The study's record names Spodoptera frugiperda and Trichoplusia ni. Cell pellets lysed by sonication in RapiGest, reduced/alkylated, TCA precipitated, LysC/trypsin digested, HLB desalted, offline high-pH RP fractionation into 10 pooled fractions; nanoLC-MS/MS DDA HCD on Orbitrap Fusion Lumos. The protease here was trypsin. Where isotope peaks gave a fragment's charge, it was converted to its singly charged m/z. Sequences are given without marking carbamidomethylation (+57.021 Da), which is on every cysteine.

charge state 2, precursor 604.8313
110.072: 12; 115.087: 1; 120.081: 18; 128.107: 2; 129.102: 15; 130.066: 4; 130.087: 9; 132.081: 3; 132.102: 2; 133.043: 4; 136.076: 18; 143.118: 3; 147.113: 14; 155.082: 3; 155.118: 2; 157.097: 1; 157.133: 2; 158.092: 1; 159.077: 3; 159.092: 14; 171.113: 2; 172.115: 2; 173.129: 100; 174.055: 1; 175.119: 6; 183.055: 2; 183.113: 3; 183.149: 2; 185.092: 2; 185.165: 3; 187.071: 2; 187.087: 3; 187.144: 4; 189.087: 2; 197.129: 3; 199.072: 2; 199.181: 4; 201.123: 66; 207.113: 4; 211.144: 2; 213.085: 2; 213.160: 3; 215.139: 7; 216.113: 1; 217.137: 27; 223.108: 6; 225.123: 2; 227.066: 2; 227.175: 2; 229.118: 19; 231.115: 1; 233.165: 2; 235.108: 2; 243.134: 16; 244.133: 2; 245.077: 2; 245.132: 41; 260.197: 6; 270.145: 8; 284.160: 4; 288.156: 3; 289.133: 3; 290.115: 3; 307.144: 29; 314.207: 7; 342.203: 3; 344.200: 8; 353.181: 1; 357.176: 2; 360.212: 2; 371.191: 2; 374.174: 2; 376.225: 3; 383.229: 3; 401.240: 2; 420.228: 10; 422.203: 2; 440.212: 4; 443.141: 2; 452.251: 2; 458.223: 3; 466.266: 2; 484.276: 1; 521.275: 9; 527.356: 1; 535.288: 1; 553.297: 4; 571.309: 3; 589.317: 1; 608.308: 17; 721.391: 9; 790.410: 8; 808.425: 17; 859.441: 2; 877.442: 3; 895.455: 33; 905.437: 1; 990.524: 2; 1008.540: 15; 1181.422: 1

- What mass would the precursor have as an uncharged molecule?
  1207.648 Da, where the mass equals 2 times (m/z − 1.00728).

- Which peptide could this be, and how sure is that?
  {"SLLSSLSTLCK": "almost certain, 99%"}

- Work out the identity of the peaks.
  129.102  y1-H2O+
130.087  y1-NH3+
133.043  immonium C(cam)
147.113  y1+
173.129  a2+
183.113  b2-H2O+
187.144  internal TL-CO
189.087  internal ST
197.129  internal TL-H2O
199.181  internal LL-CO
201.123  b2+
215.139  internal TL
227.175  internal LL
270.145  internal LSS-H2O
288.156  internal LSS
289.133  y2-H2O+
290.115  y2-NH3+
307.144  y2+
314.207  b3+
383.229  b4-H2O+
401.240  b4+
420.228  y3+
521.275  y4+
608.308  y5+
721.391  y6+
790.410  y7-H2O+
808.425  y7+
877.442  y8-H2O+
895.455  y8+
990.524  y9-H2O+
1008.540  y9+

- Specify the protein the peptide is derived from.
  SFRICE_014856 (SFRICE_014856, A0A2H1WEZ3, Spodoptera frugiperda), residues 325 to 335 (shared; other genes: 1).

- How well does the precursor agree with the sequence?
  The deviation from the calculated m/z of 604.8314 is -0.1 ppm.

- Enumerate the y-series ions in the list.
  y1, y2, y3, y4, y5, y6, y7, y8 and y9.

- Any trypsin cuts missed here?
  Zero.